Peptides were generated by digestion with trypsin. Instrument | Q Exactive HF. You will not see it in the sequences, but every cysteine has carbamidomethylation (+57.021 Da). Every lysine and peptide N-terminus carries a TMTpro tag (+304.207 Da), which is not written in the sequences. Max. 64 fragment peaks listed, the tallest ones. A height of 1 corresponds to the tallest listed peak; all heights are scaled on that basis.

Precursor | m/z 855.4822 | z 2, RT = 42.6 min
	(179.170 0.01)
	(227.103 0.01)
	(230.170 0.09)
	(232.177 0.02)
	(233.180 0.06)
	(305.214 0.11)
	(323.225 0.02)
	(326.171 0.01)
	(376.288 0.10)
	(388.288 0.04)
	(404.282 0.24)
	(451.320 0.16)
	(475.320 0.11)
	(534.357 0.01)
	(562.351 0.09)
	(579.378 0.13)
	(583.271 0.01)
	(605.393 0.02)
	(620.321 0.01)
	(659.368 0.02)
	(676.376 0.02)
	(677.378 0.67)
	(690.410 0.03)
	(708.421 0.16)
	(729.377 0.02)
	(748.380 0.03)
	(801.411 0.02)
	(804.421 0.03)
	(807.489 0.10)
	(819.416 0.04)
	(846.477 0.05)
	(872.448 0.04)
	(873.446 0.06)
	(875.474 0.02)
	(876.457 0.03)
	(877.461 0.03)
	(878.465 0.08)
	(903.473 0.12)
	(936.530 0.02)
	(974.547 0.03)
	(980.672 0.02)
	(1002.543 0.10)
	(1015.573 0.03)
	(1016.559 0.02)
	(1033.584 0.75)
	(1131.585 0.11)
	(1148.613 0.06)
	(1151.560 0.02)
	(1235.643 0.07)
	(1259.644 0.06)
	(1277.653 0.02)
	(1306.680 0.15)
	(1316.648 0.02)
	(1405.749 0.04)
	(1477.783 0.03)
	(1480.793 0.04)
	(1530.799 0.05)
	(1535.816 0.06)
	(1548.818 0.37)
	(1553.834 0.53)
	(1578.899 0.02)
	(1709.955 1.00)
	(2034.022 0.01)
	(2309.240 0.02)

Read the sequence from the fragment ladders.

Precursor neutral mass is 1708.950 Da (m/z 855.4822, charge state 2+).

y series from the C-terminal end, starting value H2O + H+ (19.018):
y1 451.320: +432.302 = K(+304.21)
y2 579.378: +128.058 = Q
y3 708.421: +129.043 = E
y4 807.489: +99.068 = V
y5 936.530: +129.041 = E
y6 1033.584: +97.054 = P
y7 1148.613: +115.029 = D
y8 1235.643: +87.030 = S
y9 1306.680: +71.037 = A
MH+ - last y ion: 403.28 = V with the terminal +304.21

The b ions, taken from the N-terminus, build up from a proton (1.007):
b1 404.282: +403.275 = V with the terminal +304.21
b2 475.320: +71.038 = A
b3 562.351: +87.031 = S
b4 677.378: +115.027 = D
b6 903.473: +226.095 = tentatively E + P, order unknown
b7 1002.543: +99.070 = V
b8 1131.585: +129.042 = E
b9 1259.644: +128.059 = Q
Subtracting water and the last b ion from MH+: 432.30 = K(+304.21)

This spectrum was matched to VASDPEVEQK, which has a computed mass of 1708.949 Da.

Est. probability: 99%
Interpreted peaks: 227.103 (int. PE), 305.214 (whole tag), 326.171 (int. PEV), 376.288 (a1), 404.282 (b1), 451.320 (y1), 475.320 (b2), 534.357 (a3), 562.351 (b3), 579.378 (y2), 583.271 (int. PEVEQ), 659.368 (b4-H2O), 677.378 (b4), 690.410 (y3-H2O), 708.421 (y3), 807.489 (y4), 846.477 (precursor-H2O^2), 875.474 (a6), 903.473 (b6), 936.530 (y5), 974.547 (a7), 1002.543 (b7), 1015.573 (y6-H2O), 1016.559 (y6-NH3), 1033.584 (y6), 1131.585 (b8), 1148.613 (y7), 1235.643 (y8), 1259.644 (b9), 1306.680 (y9), 1709.955 (precursor)